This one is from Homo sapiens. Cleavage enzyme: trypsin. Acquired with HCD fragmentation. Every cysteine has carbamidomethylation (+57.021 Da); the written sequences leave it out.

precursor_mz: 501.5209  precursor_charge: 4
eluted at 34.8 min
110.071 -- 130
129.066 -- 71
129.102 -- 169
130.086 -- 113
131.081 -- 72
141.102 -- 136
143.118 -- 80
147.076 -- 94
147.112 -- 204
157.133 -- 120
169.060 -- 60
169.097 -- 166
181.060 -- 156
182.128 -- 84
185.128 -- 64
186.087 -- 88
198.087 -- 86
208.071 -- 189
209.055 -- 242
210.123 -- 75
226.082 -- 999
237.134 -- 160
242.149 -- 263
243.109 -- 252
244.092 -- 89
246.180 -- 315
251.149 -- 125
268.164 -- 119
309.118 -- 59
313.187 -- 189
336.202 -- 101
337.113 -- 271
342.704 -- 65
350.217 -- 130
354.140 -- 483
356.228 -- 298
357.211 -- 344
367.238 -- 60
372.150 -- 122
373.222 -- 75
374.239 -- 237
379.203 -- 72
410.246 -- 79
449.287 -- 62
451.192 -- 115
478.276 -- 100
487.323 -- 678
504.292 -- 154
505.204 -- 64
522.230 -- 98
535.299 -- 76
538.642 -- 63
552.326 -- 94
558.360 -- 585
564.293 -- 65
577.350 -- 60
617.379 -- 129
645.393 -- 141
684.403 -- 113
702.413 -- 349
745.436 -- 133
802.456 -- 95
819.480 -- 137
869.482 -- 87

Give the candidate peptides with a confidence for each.
ENQPAVVHLQGQGSAIQVK [confident, 99%]

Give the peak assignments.
147.112 y_1, 246.180 y_2, 374.239 y_3, 487.323 y_4, 558.360 y_5, 645.393 y_6, 702.413 y_7, 244.092 b_2, 372.150 b_3, 129.102 y_1-18, 130.086 y_1-17, 356.228 y_3-18, 357.211 y_3-17, 684.403 y_7-18, 342.704 y_7-18^2+, 869.482 y_9-18, 226.082 b_2-18, 354.140 b_3-18, 451.192 b_4-18, 522.230 b_5-18, 141.102 PA-28 internal, 157.133 AI-28 internal, 169.097 PA internal, 185.128 AI internal, 186.087 QG internal, 237.134 VH internal, 242.149 LQ internal, 243.109 NQ internal, 251.149 HL internal, 268.164 PAV internal, 313.187 AIQ internal, 336.202 VVH internal, 350.217 VHL internal, 449.287 VVHL internal, 478.276 VHLQ internal, 504.292 PAVVH internal, 617.379 PAVVHL internal, 110.071 imm H